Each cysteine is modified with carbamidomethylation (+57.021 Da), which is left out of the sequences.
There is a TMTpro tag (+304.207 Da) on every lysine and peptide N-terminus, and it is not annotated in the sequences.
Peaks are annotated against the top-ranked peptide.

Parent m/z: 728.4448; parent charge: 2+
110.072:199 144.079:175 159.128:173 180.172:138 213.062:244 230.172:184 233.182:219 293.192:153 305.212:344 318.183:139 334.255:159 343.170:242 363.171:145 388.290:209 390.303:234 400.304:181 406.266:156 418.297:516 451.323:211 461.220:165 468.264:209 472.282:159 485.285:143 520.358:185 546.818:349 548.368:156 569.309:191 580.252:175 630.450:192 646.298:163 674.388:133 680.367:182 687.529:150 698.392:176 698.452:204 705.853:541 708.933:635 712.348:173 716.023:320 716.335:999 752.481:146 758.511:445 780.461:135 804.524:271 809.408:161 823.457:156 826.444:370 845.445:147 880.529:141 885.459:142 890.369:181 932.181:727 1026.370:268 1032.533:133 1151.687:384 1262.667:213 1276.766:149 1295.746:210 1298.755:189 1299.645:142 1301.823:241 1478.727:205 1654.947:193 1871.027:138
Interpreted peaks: 451.32: y1 +K | 698.39: y3 +CS | 826.44: y4 +Q | 418.30: b1 +I | 630.45: b3 +VI | 758.51: b4 +Q | 680.37: y3-H2O | 809.41: y4-NH3 | 390.30: a1 | 305.21: whole tag
Peptide: IVIQCSK
Chance of being right: 90%
Mods: only the fixed ones | Molecular formula: C52[13C]14H116N12[15N]4O17S | Calculated monoisotopic mass: 1454.8776 Da | Error: -1.8 ppm | Explained intensity: 19% | Bonds covered: 4 of 6 | Measured neutral mass: 1454.875 Da | Residues whose order the peaks leave open: V2-I3, C5-S6

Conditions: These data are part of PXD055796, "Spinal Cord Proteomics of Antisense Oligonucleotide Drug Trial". Sample origin: Homo sapiens. Sample conditions: run type: fraction series; material: spinal cord tissue; extract: high-pH reversed-phase peptide fraction; fraction: 25. Proteolytic enzyme: trypsin. Note that the data were acquired on Orbitrap Astral with HCD fragmentation.